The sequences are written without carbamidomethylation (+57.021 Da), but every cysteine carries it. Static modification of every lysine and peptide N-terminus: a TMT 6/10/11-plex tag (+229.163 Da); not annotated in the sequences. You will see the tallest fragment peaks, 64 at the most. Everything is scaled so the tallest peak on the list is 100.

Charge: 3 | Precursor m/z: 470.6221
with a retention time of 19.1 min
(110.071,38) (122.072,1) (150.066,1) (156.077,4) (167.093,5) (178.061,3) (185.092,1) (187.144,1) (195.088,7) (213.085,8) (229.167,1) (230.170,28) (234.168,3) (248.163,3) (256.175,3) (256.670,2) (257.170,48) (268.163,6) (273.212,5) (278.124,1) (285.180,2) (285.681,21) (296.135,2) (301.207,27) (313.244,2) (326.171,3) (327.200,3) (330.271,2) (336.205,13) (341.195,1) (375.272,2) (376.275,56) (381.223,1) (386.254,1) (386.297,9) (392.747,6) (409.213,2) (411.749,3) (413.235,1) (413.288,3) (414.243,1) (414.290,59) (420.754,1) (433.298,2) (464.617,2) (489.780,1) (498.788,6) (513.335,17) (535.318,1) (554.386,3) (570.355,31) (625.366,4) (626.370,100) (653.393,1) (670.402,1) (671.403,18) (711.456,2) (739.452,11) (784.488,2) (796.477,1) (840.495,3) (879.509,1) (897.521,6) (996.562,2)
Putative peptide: AIPDITGHK
Confidence in the match: almost certain, 99%
Mass error: +0.1 ppm
Explained intensity: 90%
Organism: Gallus gallus
Stretches of unproven order: P3-D4
Peak assignments: 110.07 = H immonium | 167.09 = int(GH-CO) | 185.09 = int(PD-CO) | 195.09 = int(GH) | 213.09 = int(PD) | 230.17 = whole tag | 257.17 = y2^2 | 273.21 = a1 | 278.12 = int(TGH-H2O) | 285.68 = y3^2 | 296.14 = int(TGH) | 301.21 = b1 | 326.17 = int(IPD) | 327.20 = y4-H2O^2 | 336.21 = y4^2 | 376.28 = y1 | 386.30 = a2 | 392.75 = y5^2 | 414.29 = b2 | 464.62 = prec-H2O^3 | 489.78 = y7-H2O^2 | 498.79 = y7^2 | 513.34 = y2 | 570.36 = y3 | 626.37 = b4 | 653.39 = y4-H2O | 671.40 = y4 | 711.46 = a5 | 739.45 = b5 | 784.49 = y5 | 840.50 = b6 | 879.51 = b7-H2O | 897.52 = b7 | 996.56 = y7

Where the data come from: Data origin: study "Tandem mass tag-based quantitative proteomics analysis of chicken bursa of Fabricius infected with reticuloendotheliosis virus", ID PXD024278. Organism of origin: Gallus gallus. Recorded for this sample: strain: specific-pathogen-free chicken; material: bursa of Fabricius; fraction: 5. The digesting enzyme was trypsin. Mass spectrometer Q Exactive Plus, fragmentation HCD.